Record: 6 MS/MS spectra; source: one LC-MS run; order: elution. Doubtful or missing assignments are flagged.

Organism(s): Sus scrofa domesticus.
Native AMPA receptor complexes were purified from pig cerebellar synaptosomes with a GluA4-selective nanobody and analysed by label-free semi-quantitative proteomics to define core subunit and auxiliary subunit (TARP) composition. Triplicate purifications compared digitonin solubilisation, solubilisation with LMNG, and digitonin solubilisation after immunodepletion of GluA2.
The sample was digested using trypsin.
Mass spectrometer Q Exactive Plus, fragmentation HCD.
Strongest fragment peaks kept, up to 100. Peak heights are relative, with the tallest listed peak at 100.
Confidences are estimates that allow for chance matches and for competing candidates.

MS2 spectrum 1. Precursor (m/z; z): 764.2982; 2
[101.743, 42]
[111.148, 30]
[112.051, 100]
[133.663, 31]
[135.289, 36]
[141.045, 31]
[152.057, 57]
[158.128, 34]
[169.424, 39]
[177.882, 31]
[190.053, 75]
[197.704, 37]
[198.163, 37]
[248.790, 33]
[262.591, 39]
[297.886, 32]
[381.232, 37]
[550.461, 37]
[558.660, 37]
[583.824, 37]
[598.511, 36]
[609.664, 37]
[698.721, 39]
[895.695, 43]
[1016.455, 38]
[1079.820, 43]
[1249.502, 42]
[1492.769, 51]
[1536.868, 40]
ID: not identified

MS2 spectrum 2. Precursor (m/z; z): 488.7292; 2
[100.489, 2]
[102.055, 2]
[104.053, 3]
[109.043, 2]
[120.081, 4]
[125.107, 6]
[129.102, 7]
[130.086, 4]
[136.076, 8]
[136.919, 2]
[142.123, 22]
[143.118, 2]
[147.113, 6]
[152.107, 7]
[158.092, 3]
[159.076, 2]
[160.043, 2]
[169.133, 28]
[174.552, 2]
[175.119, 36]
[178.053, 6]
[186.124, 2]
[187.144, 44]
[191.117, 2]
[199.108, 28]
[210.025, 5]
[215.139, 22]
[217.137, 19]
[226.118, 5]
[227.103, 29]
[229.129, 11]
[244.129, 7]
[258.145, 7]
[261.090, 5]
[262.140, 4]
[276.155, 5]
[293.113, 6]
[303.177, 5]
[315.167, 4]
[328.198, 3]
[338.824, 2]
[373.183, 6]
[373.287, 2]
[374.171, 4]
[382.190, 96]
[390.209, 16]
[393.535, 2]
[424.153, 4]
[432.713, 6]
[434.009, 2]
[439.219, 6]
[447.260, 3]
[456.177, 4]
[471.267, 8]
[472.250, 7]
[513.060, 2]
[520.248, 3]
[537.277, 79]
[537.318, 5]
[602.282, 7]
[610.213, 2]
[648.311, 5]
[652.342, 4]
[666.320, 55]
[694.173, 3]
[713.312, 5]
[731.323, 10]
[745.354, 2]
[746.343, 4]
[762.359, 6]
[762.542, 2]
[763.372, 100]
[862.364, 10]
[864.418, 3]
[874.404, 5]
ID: FYEFSQR, 0.95
Chemical formula: C46H61N11O13; Calculated mass: 975.4450 Da; Backbone bonds with an ion: 5 of 6; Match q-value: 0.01
Peak assignments:
- y4, 537.277
- y5, 666.320
- y1, 175.119
- y3, 390.209
- imm Y, 136.076
- y3-NH3, 373.183
- y5-H2O, 648.311
- y2, 303.177
- imm F, 120.081
- y1-NH3, 158.092
- y4-NH3, 520.248
- imm E, 102.055

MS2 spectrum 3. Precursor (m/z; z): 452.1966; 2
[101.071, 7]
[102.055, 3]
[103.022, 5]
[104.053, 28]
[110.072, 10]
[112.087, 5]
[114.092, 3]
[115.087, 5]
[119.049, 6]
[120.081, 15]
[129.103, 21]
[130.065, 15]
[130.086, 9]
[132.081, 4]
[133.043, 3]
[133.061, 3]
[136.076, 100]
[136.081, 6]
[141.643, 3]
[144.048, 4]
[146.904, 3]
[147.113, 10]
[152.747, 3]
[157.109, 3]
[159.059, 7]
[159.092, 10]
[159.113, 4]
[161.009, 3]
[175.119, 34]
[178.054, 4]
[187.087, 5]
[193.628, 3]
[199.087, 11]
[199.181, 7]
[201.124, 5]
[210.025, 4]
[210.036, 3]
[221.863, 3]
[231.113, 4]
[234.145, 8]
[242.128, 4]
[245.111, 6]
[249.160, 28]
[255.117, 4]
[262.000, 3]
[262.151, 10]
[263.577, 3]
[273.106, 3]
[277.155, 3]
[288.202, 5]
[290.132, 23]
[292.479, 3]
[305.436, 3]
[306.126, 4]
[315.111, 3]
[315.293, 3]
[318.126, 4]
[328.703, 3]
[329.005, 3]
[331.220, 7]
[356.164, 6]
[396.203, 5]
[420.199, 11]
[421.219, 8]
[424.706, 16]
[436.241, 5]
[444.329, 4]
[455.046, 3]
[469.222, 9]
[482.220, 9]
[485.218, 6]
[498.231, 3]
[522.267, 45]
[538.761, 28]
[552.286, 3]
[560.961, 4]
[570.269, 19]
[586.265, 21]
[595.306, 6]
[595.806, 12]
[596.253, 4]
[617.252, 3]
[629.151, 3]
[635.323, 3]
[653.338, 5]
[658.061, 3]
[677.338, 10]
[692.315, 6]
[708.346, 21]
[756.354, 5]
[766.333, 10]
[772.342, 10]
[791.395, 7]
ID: unidentified

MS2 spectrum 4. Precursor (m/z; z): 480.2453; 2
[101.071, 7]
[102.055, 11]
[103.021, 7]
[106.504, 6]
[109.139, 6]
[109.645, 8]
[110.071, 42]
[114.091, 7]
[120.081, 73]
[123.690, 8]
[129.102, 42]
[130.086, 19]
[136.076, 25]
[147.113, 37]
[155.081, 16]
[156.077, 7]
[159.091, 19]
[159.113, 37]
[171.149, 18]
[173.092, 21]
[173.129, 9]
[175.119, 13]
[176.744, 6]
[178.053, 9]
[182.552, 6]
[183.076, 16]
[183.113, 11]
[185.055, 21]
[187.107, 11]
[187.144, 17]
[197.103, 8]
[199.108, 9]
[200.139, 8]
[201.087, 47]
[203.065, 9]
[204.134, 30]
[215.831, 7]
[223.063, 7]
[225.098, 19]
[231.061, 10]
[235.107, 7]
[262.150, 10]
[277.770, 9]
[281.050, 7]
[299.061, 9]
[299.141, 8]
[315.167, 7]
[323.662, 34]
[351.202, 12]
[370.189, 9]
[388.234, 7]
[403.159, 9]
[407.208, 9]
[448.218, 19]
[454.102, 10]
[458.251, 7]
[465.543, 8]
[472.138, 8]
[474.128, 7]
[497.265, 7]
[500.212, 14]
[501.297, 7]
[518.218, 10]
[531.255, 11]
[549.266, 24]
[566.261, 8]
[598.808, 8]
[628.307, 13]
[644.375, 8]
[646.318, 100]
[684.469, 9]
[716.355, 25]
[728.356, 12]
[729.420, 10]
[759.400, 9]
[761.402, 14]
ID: EALPTWDK, 0.85
Chemical formula: C44H66N10O14; Calculated mass: 958.4760 Da; Backbone bonds with an ion: 5 of 7; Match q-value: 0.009
Peak assignments:
- y5, 646.318
- b2, 201.087
- y1-H2O, 129.102
- y1, 147.113
- y5 2+, 323.662
- y4, 549.266
- a2, 173.092
- imm W, 159.091
- y3, 448.218
- y1-NH3, 130.086
- b2-H2O, 183.076
- int. PTWD, 500.212
- y5-H2O, 628.307
- y4-H2O, 531.255
- a1, 102.055
- int. TWD, 403.159
- y7-NH3 2+, 407.208
- y6, 759.400

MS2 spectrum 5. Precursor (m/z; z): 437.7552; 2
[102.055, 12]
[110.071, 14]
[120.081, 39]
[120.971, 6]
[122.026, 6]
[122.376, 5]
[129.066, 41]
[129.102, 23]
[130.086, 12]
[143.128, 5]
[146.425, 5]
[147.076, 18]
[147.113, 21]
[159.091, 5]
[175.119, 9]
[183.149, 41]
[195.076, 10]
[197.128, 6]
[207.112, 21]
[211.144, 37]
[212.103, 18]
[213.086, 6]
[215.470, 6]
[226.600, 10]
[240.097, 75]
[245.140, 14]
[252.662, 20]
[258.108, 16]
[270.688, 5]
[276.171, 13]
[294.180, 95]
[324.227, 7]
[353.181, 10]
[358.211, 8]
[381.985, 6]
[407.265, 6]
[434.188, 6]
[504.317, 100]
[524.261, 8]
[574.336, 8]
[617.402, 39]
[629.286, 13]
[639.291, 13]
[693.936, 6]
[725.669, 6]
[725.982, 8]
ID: EQLPIFK, 0.85
Chemical formula: C42H67N9O11; Calculated mass: 873.4960 Da; Backbone bonds with an ion: 5 of 6; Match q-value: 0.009
Peak assignments:
- y4, 504.317
- y2, 294.180
- b2-H2O, 240.097
- int. LP-CO, 183.149
- imm F, 120.081
- y5, 617.402
- int. LP, 211.144
- y1-H2O, 129.102
- y1, 147.113
- y4 2+, 252.662
- b2, 258.108
- y2-H2O, 276.171
- a1, 102.055
- y1-NH3, 130.086
- b3-H2O, 353.181
- int. PIF, 358.211
- int. LPI, 324.227
- y3, 407.265

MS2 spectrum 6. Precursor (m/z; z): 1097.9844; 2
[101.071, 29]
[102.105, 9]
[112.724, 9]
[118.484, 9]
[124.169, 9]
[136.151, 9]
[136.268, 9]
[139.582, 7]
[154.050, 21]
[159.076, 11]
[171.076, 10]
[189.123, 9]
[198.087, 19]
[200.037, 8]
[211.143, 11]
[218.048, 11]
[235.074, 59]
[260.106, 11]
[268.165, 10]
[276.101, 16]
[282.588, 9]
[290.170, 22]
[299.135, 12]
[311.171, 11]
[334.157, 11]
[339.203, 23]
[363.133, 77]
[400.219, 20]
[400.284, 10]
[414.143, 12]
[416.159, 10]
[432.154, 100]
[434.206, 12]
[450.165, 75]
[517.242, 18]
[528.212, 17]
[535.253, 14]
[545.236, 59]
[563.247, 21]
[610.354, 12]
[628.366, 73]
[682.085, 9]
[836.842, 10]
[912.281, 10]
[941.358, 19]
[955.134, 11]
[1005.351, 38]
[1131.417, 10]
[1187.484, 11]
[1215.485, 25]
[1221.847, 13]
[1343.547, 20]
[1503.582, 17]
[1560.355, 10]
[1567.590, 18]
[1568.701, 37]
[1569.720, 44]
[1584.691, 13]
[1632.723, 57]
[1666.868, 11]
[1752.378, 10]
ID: SM[Oxidation]QSIPC[Carbamidomethyl]M[Oxidation]SHSTGMPLGATGL, 0.70; else SM[Oxidation]QSIPC[Carbamidomethyl]MSHSTGM[Oxidation]PLGATGL, 0.20
Too few site-determining ions to place the modification firmly.
Peak assignments (top candidate):
- b4-H2O, 432.154
- b3, 363.133
- b4, 450.165
- y7, 628.366
- b5-H2O, 545.236
- b2, 235.074
- y16, 1632.723
- imm Q, 101.071
- int. PLGA, 339.203
- y3, 290.170
- b5, 563.247
- y5-H2O, 400.219
- b14, 1567.590
- int. M[Oxidation]Q, 276.101
- a5, 535.253
- y7-H2O, 610.354
- b3-CH4SO, 299.135
- int. IP, 211.143
- int. TG, 159.076
- b2-CH4SO, 171.076
- int. PLG, 268.165
- y2, 189.123